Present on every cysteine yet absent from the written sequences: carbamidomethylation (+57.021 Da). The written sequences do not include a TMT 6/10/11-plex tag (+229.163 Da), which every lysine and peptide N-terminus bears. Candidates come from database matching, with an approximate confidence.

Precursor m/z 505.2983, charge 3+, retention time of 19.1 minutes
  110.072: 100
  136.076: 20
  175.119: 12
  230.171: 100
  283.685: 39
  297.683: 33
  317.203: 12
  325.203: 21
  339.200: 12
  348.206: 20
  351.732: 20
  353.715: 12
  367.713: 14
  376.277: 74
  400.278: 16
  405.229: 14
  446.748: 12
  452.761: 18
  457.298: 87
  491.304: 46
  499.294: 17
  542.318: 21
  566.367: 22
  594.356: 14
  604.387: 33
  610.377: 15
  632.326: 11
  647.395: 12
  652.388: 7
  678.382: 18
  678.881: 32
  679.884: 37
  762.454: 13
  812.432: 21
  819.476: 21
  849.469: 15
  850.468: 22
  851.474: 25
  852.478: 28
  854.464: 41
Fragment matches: whole tag at 230.17, immonium H at 110.07, b3 at 457.30, y1 at 376.28, y2 at 491.30, y3 at 604.39, b4^2 at 297.68, a4 at 566.37, y6 at 819.48, b5^2 at 348.21, parent-H2O^3 at 499.29, b2 at 400.28, b4 at 594.36, b7^2 at 405.23, b6-H2O^2 at 367.71, y5 at 762.45, b5-H2O^2 at 339.20, b8-H2O^2 at 446.75
Match: GLGHTGGTLDK [confident]
Modifications: only the fixed ones | Formula: C60[13C]8H114N16[15N]2O20 | Precursor error: +4.3 ppm | Matched intensity: 58% | Bond coverage: 9 of 10 | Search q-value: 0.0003 | Taxon: Homo sapiens | Measured neutral mass: 1512.873 Da | Order not fixed by the main ion series: G1-L2

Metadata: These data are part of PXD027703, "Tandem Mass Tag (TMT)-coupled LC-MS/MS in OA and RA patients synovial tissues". Origin (species): Homo sapiens. Sample details: run type: fraction series; material: synovial tissue; mixed groups: rheumatoid arthritis pools and osteoarthritis pools; extract: high pH reversed-phase peptide fraction. Proteolysis: trypsin. Fragmentation was carried out by HCD, with Q Exactive as the instrument.